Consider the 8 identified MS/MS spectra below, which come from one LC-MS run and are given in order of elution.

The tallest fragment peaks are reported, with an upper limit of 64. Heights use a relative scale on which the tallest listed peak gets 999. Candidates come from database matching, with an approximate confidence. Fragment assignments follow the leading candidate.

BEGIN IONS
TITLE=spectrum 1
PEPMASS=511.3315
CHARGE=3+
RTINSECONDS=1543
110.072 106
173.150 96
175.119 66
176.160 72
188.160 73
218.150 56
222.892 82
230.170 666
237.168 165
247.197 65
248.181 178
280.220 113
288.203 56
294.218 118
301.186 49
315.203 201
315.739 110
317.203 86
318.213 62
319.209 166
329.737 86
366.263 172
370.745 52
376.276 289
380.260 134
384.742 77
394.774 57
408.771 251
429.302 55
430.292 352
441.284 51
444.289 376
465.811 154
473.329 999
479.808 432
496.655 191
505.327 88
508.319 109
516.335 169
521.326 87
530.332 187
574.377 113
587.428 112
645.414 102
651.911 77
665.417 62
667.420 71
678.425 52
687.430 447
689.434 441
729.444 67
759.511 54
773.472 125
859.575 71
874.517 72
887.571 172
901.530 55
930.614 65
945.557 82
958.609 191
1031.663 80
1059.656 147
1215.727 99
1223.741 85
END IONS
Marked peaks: y1 +K(tmt) at 376.276 | y2 +P at 473.329 | y2 2+ at 237.168 | y3 +T at 574.377 | y4 +A at 645.414 | y6 +GA at 773.472 | y7 +T at 874.517 | y8 +A at 945.557 | b1 +(tmt)-K(tmt) at 587.428 | b1 2+ at 294.218 | b2 2+ +A at 329.737 | b3 +T at 759.511 | b3 2+ at 380.260 | b4 2+ +G at 408.771 | b5 +A at 887.571 | b5 2+ at 444.289 | b6 +A at 958.609 | b6 2+ at 479.808 | b7 +T at 1059.656 | b7 2+ at 530.332 | b7-H2O 2+ at 521.326 | a5 at 859.575 | a6 at 930.614 | a7 at 1031.663 | parent-H2O 3+ at 505.327 | tag ion at 230.170
Sequence: (tmt)-K(tmt)ATGAATPK(tmt)
Chance of being right: 0.99
Formula: C60[13C]12H125N14[15N]3O18; Intensity explained: 54%

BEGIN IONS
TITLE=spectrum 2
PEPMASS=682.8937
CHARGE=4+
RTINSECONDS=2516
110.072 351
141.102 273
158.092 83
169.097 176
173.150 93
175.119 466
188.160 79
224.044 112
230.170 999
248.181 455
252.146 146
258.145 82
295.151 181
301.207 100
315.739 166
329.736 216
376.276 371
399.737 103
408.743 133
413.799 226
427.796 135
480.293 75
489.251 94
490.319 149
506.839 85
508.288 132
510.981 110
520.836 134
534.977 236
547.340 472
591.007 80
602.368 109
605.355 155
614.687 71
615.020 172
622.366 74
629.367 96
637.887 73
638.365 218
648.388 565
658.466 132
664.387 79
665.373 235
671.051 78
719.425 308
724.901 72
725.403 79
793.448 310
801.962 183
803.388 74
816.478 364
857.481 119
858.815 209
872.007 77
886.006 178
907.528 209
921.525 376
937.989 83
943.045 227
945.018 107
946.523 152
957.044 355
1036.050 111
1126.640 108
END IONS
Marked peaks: y1 +K(tmt) at 376.276 | y2 +N at 490.319 | y3 +G at 547.340 | y4 +T at 648.388 | y5 +A at 719.425 | y6 +P at 816.478 | y6 2+ at 408.743 | y10 at 1126.640 | y16 2+ at 937.989 | y18 2+ +PV at 1036.050 | b1 +(tmt)-A at 301.207 | b2 +K(tmt) at 658.466 | b2 2+ at 329.736 | b4 2+ +PV at 427.796 | b5 2+ +W at 520.836 | b6 2+ +Y at 602.368 | b7 2+ +A at 637.887 | b10 2+ +GRD at 801.962 | b10 3+ at 534.977 | b12 2+ +PA at 886.006 | b12 3+ at 591.007 | b13 2+ +A at 921.525 | b13 3+ at 614.687 | b14 2+ +A at 957.044 | b14 3+ at 638.365 | y6-H2O 2+ at 399.737 | b10-NH3 2+ at 793.448 | internal PA-CO at 141.102 | internal PA at 169.097 | tag ion at 230.170
Sequence: (tmt)-AK(tmt)PVWYAGRDPAAAPATGNK(tmt)
Chance of being right: 0.99
Formula: C116[13C]12H201N30[15N]3O32; Intensity explained: 58%

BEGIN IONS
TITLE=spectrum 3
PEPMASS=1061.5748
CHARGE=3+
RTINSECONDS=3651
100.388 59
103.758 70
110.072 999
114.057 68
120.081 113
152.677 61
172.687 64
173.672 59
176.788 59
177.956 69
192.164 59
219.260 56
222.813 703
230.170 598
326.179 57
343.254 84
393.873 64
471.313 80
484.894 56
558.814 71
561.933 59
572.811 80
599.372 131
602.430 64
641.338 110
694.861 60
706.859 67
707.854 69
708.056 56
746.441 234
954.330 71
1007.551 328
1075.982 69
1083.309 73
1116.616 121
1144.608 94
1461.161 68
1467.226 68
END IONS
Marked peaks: b1 +(tmt)-L at 343.254 | b2 +Q at 471.313 | b3 +Q at 599.372 | b4 +F at 746.441 | b6 +FN at 1007.551 | b7 +H at 1144.608 | b7 2+ at 572.811 | b8 2+ +H at 641.338 | b9 2+ +M at 706.859 | a7 at 1116.616 | imm H at 110.072 | imm F at 120.081 | tag ion at 230.170
Sequence: (tmt)-LQQFFNHHMFVLEQEEYK(tmt)K(tmt)
Chance of being right: 0.90
Formula: C140[13C]12H227N32[15N]3O37S; Intensity explained: 58%

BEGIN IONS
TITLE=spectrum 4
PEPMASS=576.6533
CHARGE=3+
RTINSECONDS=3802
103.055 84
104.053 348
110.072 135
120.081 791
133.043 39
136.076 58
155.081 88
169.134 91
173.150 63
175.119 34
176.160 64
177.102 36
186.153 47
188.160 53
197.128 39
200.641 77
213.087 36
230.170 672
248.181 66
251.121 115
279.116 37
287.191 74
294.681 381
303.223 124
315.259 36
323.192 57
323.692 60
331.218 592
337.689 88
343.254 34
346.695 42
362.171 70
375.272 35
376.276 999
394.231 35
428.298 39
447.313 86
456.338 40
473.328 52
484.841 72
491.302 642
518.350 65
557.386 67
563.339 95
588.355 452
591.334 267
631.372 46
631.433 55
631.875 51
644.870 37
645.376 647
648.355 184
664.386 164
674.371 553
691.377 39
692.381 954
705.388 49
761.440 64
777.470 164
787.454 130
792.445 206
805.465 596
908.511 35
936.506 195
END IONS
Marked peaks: y1 +K(tmt) at 376.276 | y2 +D at 491.302 | y3 +P at 588.355 | y3 2+ at 294.681 | y4 +G at 645.376 | y4 2+ at 323.192 | y5 +F at 792.445 | b1 +(tmt)-T at 331.218 | b3 +PY at 591.334 | b4 +T at 692.381 | b5 +I at 805.465 | b6 +M at 936.506 | b4-H2O at 674.371 | b5-H2O at 787.454 | a1 at 303.223 | a3 at 563.339 | a4 at 664.386 | a5 at 777.470 | a6 at 908.511 | internal GP at 155.081 | internal PD at 213.087 | internal MF-CO at 251.121 | internal MF at 279.116 | internal PYT at 362.171 | imm M at 104.053 | imm F at 120.081 | imm Y at 136.076 | tag ion at 230.170
Sequence: (tmt)-TPYTIMFGPDK(tmt)
Chance of being right: 0.99
Formula: C75[13C]8H128N14[15N]2O21S; Intensity explained: 81%

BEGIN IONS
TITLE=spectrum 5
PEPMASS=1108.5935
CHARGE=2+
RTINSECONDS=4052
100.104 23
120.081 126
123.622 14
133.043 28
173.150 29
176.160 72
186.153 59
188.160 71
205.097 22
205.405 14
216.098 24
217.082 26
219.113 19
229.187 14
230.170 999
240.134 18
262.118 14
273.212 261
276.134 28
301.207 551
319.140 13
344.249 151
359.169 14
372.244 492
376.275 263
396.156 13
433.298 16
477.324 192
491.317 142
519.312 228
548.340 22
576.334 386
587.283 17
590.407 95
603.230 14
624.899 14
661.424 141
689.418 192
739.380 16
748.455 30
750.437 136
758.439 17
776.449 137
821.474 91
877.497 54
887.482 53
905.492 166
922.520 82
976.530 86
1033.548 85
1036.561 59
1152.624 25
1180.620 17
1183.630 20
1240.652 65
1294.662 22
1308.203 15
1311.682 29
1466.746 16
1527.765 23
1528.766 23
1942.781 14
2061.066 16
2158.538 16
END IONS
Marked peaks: y1 +K(tmt) at 376.275 | y2 +T at 477.324 | y3 +L at 590.407 | y4 +C(cam) at 750.437 | y5 +A at 821.474 | y6 +T at 922.520 | y7 +N at 1036.561 | y8 +F at 1183.630 | y9 +G at 1240.652 | y10 +A at 1311.682 | y12 +SE at 1527.765 | b1 +(tmt)-A at 301.207 | b2 +A at 372.244 | b3 +F at 519.312 | b4 +G at 576.334 | b5 +L at 689.418 | b6 +S at 776.449 | b7 +E at 905.492 | b8 +A at 976.530 | b9 +G at 1033.548 | b10 +F at 1180.620 | b11 +N at 1294.662 | b13 +TA at 1466.746 | b6-H2O at 758.439 | b7-H2O at 887.482 | a1 at 273.212 | a2 at 344.249 | a3 at 491.317 | a4 at 548.340 | a5 at 661.424 | a6 at 748.455 | a7 at 877.497 | a10 at 1152.624 | internal FG at 205.097 | internal NT at 216.098 | internal SE at 217.082 | internal AF at 219.113 | internal FN at 262.118 | internal AFG at 276.134 | internal GFN at 319.140 | imm F at 120.081 | imm C(cam) at 133.043 | tag ion at 230.170 | y12 M+1 at 1528.766
Sequence: (tmt)-AAFGLSEAGFNTAC(cam)LTK(tmt)
Chance of being right: 0.99
Formula: C93[13C]8H160N22[15N]2O29S; Intensity explained: 92%

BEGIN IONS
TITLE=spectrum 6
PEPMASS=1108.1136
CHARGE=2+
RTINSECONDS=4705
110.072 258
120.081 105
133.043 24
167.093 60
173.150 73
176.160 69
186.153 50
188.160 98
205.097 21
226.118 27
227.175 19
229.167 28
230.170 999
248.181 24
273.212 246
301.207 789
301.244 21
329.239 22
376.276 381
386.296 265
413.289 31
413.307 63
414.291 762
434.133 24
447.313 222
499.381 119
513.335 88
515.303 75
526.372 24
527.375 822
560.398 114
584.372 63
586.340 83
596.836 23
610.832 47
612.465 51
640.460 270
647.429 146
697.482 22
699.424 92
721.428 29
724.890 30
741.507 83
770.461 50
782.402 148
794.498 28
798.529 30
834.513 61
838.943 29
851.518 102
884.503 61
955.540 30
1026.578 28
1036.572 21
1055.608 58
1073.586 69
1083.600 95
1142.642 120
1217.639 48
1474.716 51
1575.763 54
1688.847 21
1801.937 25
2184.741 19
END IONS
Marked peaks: y1 +K(tmt) at 376.276 | y2 +A at 447.313 | y3 +L at 560.398 | y4 +S at 647.429 | y5 +F at 794.498 | y6 +G at 851.518 | y8 +GF at 1055.608 | y9 +S at 1142.642 | y12 +GC(cam)D at 1474.716 | y13 +T at 1575.763 | y14 +I at 1688.847 | y15 +L at 1801.937 | b1 +(tmt)-A at 301.207 | b2 +I at 414.291 | b3 +L at 527.375 | b4 +I at 640.460 | b5 +T at 741.507 | b6 +G at 798.529 | b8 +C(cam)D at 1073.586 | b10 +SG at 1217.639 | a1 at 273.212 | a2 at 386.296 | a3 at 499.381 | a4 at 612.465 | internal GF at 205.097 | internal IL at 227.175 | internal TGC(cam)D at 434.133 | imm F at 120.081 | imm C(cam) at 133.043 | tag ion at 230.170
Sequence: (tmt)-AILITGC(cam)DSGFGFSLAK(tmt)
Chance of being right: 0.99
Formula: C95[13C]8H165N21[15N]2O28S; Intensity explained: 76%

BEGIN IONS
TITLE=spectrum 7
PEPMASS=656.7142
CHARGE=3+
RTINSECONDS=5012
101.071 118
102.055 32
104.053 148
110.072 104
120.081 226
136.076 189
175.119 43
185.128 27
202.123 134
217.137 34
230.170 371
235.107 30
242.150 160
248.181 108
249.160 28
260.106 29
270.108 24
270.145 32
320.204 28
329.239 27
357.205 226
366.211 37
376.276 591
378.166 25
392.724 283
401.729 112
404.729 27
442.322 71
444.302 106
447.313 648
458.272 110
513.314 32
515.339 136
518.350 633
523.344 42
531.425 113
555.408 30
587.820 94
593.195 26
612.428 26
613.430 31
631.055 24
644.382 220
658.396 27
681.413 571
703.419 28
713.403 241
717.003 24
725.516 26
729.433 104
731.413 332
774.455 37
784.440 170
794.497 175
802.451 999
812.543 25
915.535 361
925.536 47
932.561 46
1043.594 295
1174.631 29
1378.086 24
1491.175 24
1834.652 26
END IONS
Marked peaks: y1 +K(tmt) at 376.276 | y2 +A at 447.313 | y3 +A at 518.350 | y4 +Y at 681.413 | y5 +L at 794.497 | y6 +M at 925.536 | b2 +(tmt)-TL at 444.302 | b3 +A at 515.339 | b4 +E at 644.382 | b5 +S at 731.413 | b6 +A at 802.451 | b7 +L at 915.535 | b8 +Q at 1043.594 | b9 +M at 1174.631 | b5-H2O at 713.403 | b6-H2O at 784.440 | a5 at 703.419 | a6 at 774.455 | internal LA at 185.128 | internal YA at 235.107 | internal LQ at 242.150 | internal QM at 260.106 | imm Q at 101.071 | imm E at 102.055 | imm M at 104.053 | imm Y at 136.076 | tag ion at 230.170
Sequence: (tmt)-TLAESALQMLYAAK(tmt)
Chance of being right: 0.99
Formula: C83[13C]8H152N18[15N]2O25S; Intensity explained: 73%

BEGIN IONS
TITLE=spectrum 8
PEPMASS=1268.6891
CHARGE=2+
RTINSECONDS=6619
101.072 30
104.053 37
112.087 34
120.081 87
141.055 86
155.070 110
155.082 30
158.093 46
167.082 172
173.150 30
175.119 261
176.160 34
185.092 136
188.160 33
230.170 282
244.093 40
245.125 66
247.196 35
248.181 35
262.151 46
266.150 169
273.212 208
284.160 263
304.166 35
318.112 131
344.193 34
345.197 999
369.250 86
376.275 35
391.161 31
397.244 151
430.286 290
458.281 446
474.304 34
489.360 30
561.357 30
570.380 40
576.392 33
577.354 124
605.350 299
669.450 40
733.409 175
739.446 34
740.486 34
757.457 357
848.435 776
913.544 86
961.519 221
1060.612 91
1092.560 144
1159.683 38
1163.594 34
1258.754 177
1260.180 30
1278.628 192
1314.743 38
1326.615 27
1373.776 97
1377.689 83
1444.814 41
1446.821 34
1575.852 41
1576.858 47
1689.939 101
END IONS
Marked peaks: y1 +R at 175.119 | y2 +S at 262.151 | y4 +IV at 474.304 | y7 +PSV at 757.457 | y9 +GV at 913.544 | y10 +F at 1060.612 | y11 +V at 1159.683 | y12 +V at 1258.754 | y13 +D at 1373.776 | y14 +A at 1444.814 | y15 +M at 1575.852 | b1 +(tmt)-D at 345.197 | b2 +L at 458.281 | b3 +F at 605.350 | b4 +Q at 733.409 | b5 +D at 848.435 | b6 +L at 961.519 | b7 +M at 1092.560 | b8 +A at 1163.594 | b9 +D at 1278.628 | b10 +V at 1377.689 | y1-NH3 at 158.093 | y2-NH3 at 245.125 | y3-NH3 at 344.193 | y7-H2O at 739.446 | a2 at 430.286 | a3 at 577.354 | parent-NH3 2+ at 1260.180 | internal PS-H2O at 167.082 | internal PS at 185.092 | internal QD at 244.093 | internal VPS-H2O at 266.150 | internal VPS at 284.160 | internal VFG at 304.166 | internal MAD at 318.112 | internal FQD at 391.161 | internal PSVI at 397.244 | imm Q at 101.072 | imm M at 104.053 | imm R-NH3 at 112.087 | imm F at 120.081 | tag ion at 230.170 | y15 M+1 at 1576.858
Sequence: (tmt)-DLFQDLMADVVFGVPSVIVSR
Chance of being right: 0.99
Formula: C113[13C]4H187N26[15N]O33S; Intensity explained: 86%

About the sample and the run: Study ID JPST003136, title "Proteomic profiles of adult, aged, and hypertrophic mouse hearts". The sample material stems from Mus musculus. Enzyme used for proteolysis: trypsin. Data were collected with HCD fragmentation on Q Exactive.